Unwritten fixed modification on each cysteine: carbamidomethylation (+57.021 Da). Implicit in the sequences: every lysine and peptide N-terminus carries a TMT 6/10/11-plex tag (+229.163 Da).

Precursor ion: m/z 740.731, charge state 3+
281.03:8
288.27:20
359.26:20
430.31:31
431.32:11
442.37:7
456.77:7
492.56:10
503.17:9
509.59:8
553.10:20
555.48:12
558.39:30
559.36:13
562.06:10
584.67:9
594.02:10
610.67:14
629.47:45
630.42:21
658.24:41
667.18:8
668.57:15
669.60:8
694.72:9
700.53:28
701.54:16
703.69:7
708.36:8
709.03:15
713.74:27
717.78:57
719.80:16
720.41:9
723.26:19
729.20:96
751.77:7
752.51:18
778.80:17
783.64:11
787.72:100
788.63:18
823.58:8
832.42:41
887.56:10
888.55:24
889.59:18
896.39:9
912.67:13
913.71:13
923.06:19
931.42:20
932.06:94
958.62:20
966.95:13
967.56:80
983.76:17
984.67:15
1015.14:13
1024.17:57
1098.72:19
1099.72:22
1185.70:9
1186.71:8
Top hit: IVILDEADSM[Oxidation]TSAAQAALR
Match confidence: 99%
Modified residues: oxidation on M10
Molecular formula: C91[13C]4H163N24[15N]O33S
Intensity explained: 46%
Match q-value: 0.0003
Source protein: Replication factor C subunit 4 (RFC4, P35249)
Protein positions: 146-164
Taxon: Homo sapiens
Precursor neutral mass: 2219.171 Da
Order taken from the database: I1-V2, L18-R19
Explained peaks:
288.27  y2
359.26  y3
430.31  y4
558.39  y5
629.47  y6
700.53  y7
888.55  y9
562.06  y11++
442.37  b2
555.48  b3
668.57  b4
783.64  b5
912.67  b6
456.77  b6++
983.76  b7
1098.72  b8
1185.70  b9
667.18  b10++
717.78  b11++
832.42  b14++
658.24  b10-H2O++
708.36  b11-H2O++
787.72  b13-H2O++ or y8
431.32  y4 iso1
559.36  y5 iso1
630.42  y6 iso1
669.60  b4 iso1
701.54  y7 iso1
1186.71  b9 iso1

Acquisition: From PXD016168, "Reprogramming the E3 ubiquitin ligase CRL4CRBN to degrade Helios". Sample from Homo sapiens. Sample details: run type: fraction series; strain: Jurkat; material: cells; health: T-cell acute lymphoblastic leukemia cell line; time: 4 hours; tmt channels: vehicle (DMSO) x3, ALV1 1 µM, ALV2 1 µM; fraction: 13. Digestion protease: trypsin. Spectra were acquired by CID fragmentation; the instrument was Orbitrap Fusion Lumos. MS2 resolution: low (0.5 m/z tolerance).